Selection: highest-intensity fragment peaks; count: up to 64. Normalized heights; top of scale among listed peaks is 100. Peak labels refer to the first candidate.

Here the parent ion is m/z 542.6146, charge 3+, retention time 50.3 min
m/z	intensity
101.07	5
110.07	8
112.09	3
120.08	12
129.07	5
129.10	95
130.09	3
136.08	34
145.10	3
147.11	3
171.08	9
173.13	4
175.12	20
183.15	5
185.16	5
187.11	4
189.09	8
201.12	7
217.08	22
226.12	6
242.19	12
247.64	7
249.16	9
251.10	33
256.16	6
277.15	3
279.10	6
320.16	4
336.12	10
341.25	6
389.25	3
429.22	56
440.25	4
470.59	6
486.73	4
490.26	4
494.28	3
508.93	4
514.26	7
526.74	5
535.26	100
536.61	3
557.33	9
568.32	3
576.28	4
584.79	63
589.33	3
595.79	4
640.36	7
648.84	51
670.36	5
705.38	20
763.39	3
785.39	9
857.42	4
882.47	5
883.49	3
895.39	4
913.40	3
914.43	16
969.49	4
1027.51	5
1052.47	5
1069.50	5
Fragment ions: 175.12 y1 +R, 494.28 y3 +YR, 247.64 y3 2+, 857.42 y6 +FSE, 429.22 y6 2+, 486.73 y7 2+ +D, 1069.50 y8 +P, 535.26 y8 2+, 584.79 y9 2+ +V, 648.84 y10 2+ +K, 705.38 y11 2+ +I, 470.59 y11 3+, 508.93 y12 3+ +D, 217.08 b2 +TD, 557.33 b5 +IKV, 1052.47 y8-NH3, 526.74 y8-NH3 2+, 576.28 y9-NH3 2+, 440.25 b4-H2O, 189.09 a2, 536.61 parent-H2O 3+, 242.19 IK internal, 341.25 IKV internal, 112.09 Imm-R-NH3, 120.08 Imm-F, 136.08 Imm-Y
Candidate peptides:
* TDIKVPDFSEYRR - confident
Molecular formula: C72H112N20O23 | Error: +0.6 ppm | Matched intensity: 59% | Bonds covered: 9 of 12 | Precursor neutral mass: 1624.822 Da

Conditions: This sample is of Homo sapiens origin. Sample conditions: material: ejaculated spermatozoa. MS/MS fragmentation: HCD.